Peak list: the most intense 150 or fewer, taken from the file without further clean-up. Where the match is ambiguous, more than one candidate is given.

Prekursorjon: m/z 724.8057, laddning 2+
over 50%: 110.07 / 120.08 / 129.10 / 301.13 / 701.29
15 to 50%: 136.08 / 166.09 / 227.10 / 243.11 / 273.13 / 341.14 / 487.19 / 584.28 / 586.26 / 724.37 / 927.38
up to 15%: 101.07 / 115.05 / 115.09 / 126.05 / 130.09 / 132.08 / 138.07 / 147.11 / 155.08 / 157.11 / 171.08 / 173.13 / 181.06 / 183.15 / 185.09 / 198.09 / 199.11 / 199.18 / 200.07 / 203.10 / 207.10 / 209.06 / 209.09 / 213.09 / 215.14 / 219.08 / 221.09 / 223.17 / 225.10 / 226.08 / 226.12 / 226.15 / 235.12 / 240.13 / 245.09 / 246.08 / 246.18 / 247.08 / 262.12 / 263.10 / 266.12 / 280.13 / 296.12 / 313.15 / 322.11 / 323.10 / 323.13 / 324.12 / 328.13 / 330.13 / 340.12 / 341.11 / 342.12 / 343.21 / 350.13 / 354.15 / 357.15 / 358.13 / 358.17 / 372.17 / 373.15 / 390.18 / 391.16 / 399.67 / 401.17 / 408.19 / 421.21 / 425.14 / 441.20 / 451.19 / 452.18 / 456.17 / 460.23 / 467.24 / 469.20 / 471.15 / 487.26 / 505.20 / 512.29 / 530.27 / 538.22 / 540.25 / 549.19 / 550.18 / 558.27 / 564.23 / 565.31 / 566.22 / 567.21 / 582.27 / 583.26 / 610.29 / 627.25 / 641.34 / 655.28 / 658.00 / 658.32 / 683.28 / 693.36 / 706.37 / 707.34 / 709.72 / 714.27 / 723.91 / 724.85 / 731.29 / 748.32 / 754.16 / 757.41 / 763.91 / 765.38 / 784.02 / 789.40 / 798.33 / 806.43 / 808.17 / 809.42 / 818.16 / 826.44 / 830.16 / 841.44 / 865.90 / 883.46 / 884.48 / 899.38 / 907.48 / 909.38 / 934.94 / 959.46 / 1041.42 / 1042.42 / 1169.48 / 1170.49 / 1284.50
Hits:
1. HYADVDPENQNF [high]
Modifications: none | Chemical formula: C63H85N17O23 | Theoretical neutral mass: 1447.6004 Da | Share of listed intensity explained: 60% | Bond coverage: 10 of 11 | Protein: Sodium-coupled neutral amino acid symporter 2 (SLC38A2, Q96QD8) | Species: Homo sapiens | Precursor neutral mass: 1447.597 Da
Matched peaks: Q immonium = 101.07, H immonium = 110.07, F immonium = 120.08, Y immonium = 136.08, y1 = 166.09, internal DP-CO = 185.09, internal PE-CO = 199.11, internal PE-H2O = 209.09, internal DP = 213.09, internal PE = 227.10, internal NQ = 243.11, y2-H2O = 262.12, y2-NH3 = 263.10, a2 = 273.13, y2 = 280.13, b2 = 301.13, internal PEN-H2O = 323.13, internal DVD = 330.13, internal PEN = 341.14, internal YAD = 350.13, b3-H2O = 354.15, internal NQN = 357.15, b3 = 372.17, y3-H2O = 390.18, y3-NH3 = 391.16, b7^2+ = 399.67, internal ADVD = 401.17, y3 = 408.19, internal DPEN = 456.17, internal PENQ = 469.20, b4 = 487.19, y4-NH3 = 505.20, a5 = 558.27, b5 = 586.26, b6-H2O = 683.28, b6 = 701.29, y6-NH3 = 731.29, a8 = 899.38, b8-H2O = 909.38, b8 = 927.38, b9 = 1041.42, b10 = 1169.48

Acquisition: Species sampled: Homo sapiens. Immunopeptidomics study profiling the HLA class I ligandome (peptides presented by HLA class I) of the colorectal cancer cell line HCT15 carrying beta-2-microglobulin (HCT15/b2m). HLA class I complexes were immunoprecipitated with the W6/32 antibody and the eluted peptides analysed by LC-MS/MS; a single run is deposited. HLA class I complexes immunoprecipitated from cells with W6/32 antibody; bound peptides eluted and analysed by LC-MS/MS on a Q Exactive. Which protease was used? None; the peptides were measured undigested. Instrument used: Q Exactive.